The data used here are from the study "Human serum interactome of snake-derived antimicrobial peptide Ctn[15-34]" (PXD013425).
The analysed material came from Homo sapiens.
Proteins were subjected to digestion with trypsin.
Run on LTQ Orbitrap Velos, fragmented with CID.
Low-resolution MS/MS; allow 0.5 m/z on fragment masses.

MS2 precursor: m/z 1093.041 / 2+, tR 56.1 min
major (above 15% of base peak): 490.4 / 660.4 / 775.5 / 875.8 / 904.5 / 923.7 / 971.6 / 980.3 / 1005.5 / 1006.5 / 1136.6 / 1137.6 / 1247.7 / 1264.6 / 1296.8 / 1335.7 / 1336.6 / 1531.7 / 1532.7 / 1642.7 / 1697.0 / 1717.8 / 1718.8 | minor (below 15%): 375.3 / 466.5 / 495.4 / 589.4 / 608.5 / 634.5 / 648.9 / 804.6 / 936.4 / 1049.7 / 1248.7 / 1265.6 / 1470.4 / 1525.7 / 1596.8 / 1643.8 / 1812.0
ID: ILLQGT(fo)PVAQMTEDAVDAER, probability 90%
Molecular formula: C92H153N25O34S; Calculated mass: 2184.0732 Da; Bond coverage: 14 of 19; Taxon: Homo sapiens; Order not shown by the fragments: G5-T6, P7-V8, A18-R20
Peak labels: 375.3 -> y3, 490.4 -> y4, 589.4 -> y5, 660.4 -> y6, 775.5 -> y7, 904.5 -> y8, 923.7 -> y17 2+, 980.3 -> y18 2+, 1005.5 -> y9, 1006.5 -> y9 iso1, 1049.7 -> b10, 1136.6 -> y10, 1137.6 -> y10 iso1, 1247.7 -> y11-NH3, 1248.7 -> y11-NH3 iso1, 1264.6 -> y11, 1265.6 -> y11 iso1, 1335.7 -> y12, 1336.6 -> y12 iso1, 1525.7 -> b14, 1531.7 -> y14, 1532.7 -> y14 iso1, 1596.8 -> b15, 1717.8 -> y16, 1718.8 -> y16 iso1